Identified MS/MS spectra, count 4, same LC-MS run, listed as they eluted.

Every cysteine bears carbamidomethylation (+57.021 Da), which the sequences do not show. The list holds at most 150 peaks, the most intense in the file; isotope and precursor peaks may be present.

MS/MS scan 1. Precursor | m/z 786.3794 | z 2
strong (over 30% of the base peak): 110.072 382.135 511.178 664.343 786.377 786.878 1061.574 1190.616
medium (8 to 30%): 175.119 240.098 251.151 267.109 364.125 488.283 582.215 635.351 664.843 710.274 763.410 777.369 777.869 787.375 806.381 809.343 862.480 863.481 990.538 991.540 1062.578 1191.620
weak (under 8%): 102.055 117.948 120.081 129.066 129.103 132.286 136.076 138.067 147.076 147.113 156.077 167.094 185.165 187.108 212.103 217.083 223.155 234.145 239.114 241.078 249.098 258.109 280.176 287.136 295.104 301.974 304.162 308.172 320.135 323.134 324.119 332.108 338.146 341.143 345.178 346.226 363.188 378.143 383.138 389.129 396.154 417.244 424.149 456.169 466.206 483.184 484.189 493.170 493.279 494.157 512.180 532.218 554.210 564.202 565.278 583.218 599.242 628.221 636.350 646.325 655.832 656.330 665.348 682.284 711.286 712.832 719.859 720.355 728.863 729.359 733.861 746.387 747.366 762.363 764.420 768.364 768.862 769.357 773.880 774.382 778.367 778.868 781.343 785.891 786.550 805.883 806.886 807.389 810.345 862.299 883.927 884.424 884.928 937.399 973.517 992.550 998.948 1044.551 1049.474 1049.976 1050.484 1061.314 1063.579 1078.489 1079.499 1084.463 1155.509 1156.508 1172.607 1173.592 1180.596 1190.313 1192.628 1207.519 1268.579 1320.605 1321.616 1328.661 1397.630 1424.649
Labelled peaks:
  175.119 y1 +R
  304.162 y2 +E
  417.244 y3 +L
  488.283 y4 +A
  635.351 y5 +F
  763.410 y6 +Q
  862.480 y7 +V
  990.538 y8 +Q
  1061.574 y9 +A
  1190.616 y10 +E
  664.343 y11^2 +H
  728.863 y12^2 +E
  382.135 b3 +DEH
  511.178 b4 +E
  582.215 b5 +A
  710.274 b6 +Q
  809.343 b7 +V
  937.399 b8 +Q
  1084.463 b9 +F
  1155.509 b10 +A
  1397.630 b12 +LE
  287.136 y2-NH3
  746.387 y6-NH3
  973.517 y8-NH3
  1044.551 y9-NH3
  1172.607 y10-H2O
  1173.592 y10-NH3
  655.832 y11-NH3^2
  719.859 y12-H2O^2
  364.125 b3-H2O
  493.170 b4-H2O
  564.202 b5-H2O
  217.083 a2
  483.184 a4
  781.343 a7
  777.369 p-H2O^2
  777.869 p-NH3^2
  786.377 p^2
  239.114 int. EH-CO
  249.098 int. EH-H2O
  267.109 int. EH
  320.135 int. HEA-H2O
  338.146 int. HEA
  378.143 int. EHE-H2O
  396.154 int. EHE
  466.206 int. HEAQ
  102.055 E immonium
  110.072 H immonium
  120.081 F immonium
  383.138 b3 isotope
  484.189 a4 isotope
  512.180 b4 isotope
  583.218 b5 isotope
  636.350 y5 isotope
  656.330 y11-NH3^2 isotope
  664.843 y11^2 isotope
  665.348 y11^2 2nd isotope
  720.355 y12-H2O^2 isotope
  729.359 y12^2 isotope
  764.420 y6 isotope
  778.367 p-NH3^2 isotope
  778.868 p-NH3^2 2nd isotope
  786.878 p^2 isotope
  787.375 p^2 2nd isotope
  810.345 b7 isotope
  863.481 y7 isotope
  991.540 y8 isotope
  992.550 y8 2nd isotope
  1062.578 y9 isotope
  1063.579 y9 2nd isotope
  1156.508 b10 isotope
  1191.620 y10 isotope
  1192.628 y10 2nd isotope
Possible identities: {"DEHEAQVQFALER": "99%"}
Theoretical neutral mass: 1570.7376 Da
Share of listed intensity explained: 81%
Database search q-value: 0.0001
Neutral mass: 1570.744 Da

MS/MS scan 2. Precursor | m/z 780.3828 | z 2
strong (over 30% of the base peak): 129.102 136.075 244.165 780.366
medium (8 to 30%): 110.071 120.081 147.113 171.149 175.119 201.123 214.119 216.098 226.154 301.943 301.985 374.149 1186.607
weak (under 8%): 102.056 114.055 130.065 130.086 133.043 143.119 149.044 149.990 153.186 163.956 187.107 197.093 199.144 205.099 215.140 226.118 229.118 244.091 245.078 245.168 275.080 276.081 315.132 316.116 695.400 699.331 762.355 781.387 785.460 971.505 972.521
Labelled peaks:
  147.113 y1 +K
  244.165 y2 +P
  1186.607 y10
  214.119 b2 +VN
  374.149 b3 +C
  129.102 y1-H2O
  130.086 y1-NH3
  226.154 y2-H2O
  197.093 b2-NH3
  102.056 E immonium
  133.043 C(cam) immonium
  245.168 y2 isotope
Possible identities: {"VNCSQWEEIAVPK": "90%"}
Theoretical neutral mass: 1558.7450 Da
Share of listed intensity explained: 41%
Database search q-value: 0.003
Neutral mass: 1558.751 Da

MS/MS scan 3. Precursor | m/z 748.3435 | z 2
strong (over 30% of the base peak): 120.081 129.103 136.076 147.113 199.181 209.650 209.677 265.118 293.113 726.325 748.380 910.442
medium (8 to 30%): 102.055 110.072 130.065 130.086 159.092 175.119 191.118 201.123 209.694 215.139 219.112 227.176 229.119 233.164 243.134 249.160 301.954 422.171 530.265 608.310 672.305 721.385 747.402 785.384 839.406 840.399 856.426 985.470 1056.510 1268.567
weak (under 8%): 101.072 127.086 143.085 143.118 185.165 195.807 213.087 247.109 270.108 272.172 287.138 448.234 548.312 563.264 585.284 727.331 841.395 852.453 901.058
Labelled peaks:
  147.113 y1 +K
  672.305 y5
  785.384 y6 +I
  856.426 y7 +A
  985.470 y8 +E
  1056.510 y9 +A
  293.113 b2 +EY
  129.103 y1-H2O
  130.086 y1-NH3
  608.310 y5-CH4SO
  721.385 y6-CH4SO
  839.406 y7-NH3
  422.171 b3-H2O
  102.055 a1
  265.118 a2
  120.081 F immonium
  136.076 Y immonium
Possible identities: {"EYFAEAITNM(ox)YK": "99%"}
Theoretical neutral mass: 1494.6701 Da
Share of listed intensity explained: 41%
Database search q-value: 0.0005
Neutral mass: 1494.672 Da

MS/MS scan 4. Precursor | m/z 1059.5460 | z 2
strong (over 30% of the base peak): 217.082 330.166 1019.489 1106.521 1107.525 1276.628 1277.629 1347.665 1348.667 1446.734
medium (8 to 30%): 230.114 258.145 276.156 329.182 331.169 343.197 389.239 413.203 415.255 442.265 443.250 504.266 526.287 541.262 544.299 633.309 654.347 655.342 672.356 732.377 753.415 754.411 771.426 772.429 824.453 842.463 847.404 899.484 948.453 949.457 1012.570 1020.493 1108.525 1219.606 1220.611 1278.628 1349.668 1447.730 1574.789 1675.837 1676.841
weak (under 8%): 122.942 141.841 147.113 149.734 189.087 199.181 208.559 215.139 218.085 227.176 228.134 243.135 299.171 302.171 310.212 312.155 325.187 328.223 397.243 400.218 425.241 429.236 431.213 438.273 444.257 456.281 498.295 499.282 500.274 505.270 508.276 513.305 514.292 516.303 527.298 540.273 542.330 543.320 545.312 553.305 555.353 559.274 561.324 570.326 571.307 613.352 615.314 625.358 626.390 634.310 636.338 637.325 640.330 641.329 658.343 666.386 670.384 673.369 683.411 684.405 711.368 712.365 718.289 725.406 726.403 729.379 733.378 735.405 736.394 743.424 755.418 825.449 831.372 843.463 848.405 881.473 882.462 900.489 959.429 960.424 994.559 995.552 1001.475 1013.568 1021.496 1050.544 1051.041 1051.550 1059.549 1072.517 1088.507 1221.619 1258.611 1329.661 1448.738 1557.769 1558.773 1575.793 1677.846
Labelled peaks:
  147.113 y1 +K
  276.156 y2 +E
  389.239 y3 +I
  504.266 y4 +D
  633.309 y5 +E
  732.377 y6 +V
  847.404 y7 +D
  948.453 y8 +T
  1019.489 y9 +A
  1106.521 y10 +S
  1219.606 y11 +L
  1276.628 y12 +G
  1347.665 y13 +A
  1446.734 y14 +V
  1574.789 y15 +Q
  1675.837 y16 +T
  217.082 b2 +SE
  330.166 b3 +L
  443.250 b4 +L
  544.299 b5 +T
  672.356 b6 +Q
  771.426 b7 +V
  842.463 b8 +A
  899.484 b9 +G
  1012.570 b10 +L
  258.145 y2-H2O
  1001.475 y9-H2O
  1088.507 y10-H2O
  1258.611 y12-H2O
  1329.661 y13-H2O
  1557.769 y15-NH3
  312.155 b3-H2O
  425.241 b4-H2O
  526.287 b5-H2O
  654.347 b6-H2O
  753.415 b7-H2O
  824.453 b8-H2O
  881.473 b9-H2O
  882.462 b9-NH3
  994.559 b10-H2O
  189.087 a2
  302.171 a3
  415.255 a4
  516.303 a5
  1050.544 p-H2O^2
  1059.549 p^2
  199.181 int. LL-CO
  215.139 int. LT
  227.176 int. LL
  228.134 int. QV
  230.114 int. TQ
  243.135 int. EL
  299.171 int. QVA
  310.212 int. LLT-H2O
  325.187 int. LTQ-H2O
  328.223 int. LLT
  329.182 int. TQV
  343.197 int. LTQ
  400.218 int. TQVA
  442.265 int. LTQV
  456.281 int. LLTQ
  218.085 b2 isotope
  331.169 b3 isotope
  444.257 b4 isotope
  505.270 y4 isotope
  634.310 y5 isotope
  733.378 y6 isotope
  772.429 b7 isotope
  825.449 b8-H2O isotope
  843.463 b8 isotope
  848.405 y7 isotope
  900.489 b9 isotope
  949.457 y8 isotope
  1013.568 b10 isotope
  1020.493 y9 isotope
  1021.496 y9 2nd isotope
  1051.041 p-H2O^2 isotope
  1051.550 p-H2O^2 2nd isotope
  1107.525 y10 isotope
  1108.525 y10 2nd isotope
  1220.611 y11 isotope
  1221.619 y11 2nd isotope
  1277.629 y12 isotope
  1278.628 y12 2nd isotope
  1348.667 y13 isotope
  1349.668 y13 2nd isotope
  1447.730 y14 isotope
  1448.738 y14 2nd isotope
  1558.773 y15-NH3 isotope
  1575.793 y15 isotope
  1676.841 y16 isotope
  1677.846 y16 2nd isotope
Possible identities: {"SELLTQVAGLSATDVEDIEK": "99%"}
Theoretical neutral mass: 2117.0740 Da
Share of listed intensity explained: 84%
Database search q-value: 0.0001
Neutral mass: 2117.077 Da

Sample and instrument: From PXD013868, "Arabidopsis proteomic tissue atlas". Derived from Arabidopsis thaliana. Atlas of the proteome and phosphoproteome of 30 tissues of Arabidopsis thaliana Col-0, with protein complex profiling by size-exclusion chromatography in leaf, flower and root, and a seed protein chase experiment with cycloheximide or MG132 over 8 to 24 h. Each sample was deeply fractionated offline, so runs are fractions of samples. Proteins were proteolysed with trypsin. Mass spectrometer Q Exactive HF, fragmentation HCD.